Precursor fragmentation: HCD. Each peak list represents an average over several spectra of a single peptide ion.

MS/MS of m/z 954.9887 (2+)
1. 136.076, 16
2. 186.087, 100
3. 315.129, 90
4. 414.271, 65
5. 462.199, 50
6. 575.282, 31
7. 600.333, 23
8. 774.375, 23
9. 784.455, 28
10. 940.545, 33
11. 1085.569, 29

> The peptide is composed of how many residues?
Number of residues: 18.

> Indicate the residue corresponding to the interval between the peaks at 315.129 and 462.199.
Taking the difference yields 147.070, in agreement with phenylalanine (F), residue mass 147.068.

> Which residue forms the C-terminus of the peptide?
Lysine, i.e. K.

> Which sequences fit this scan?
NAEFLQAY[+31.9898]GVAIADGPLK
Conf.: 99%

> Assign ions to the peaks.
- 136.076: Y immonium
- 186.087: b2
- 315.129: b3
- 414.271: y4
- 462.199: b4
- 575.282: b5
- 600.333: y6
- 774.375: b7
- 784.455: y8
- 940.545: y10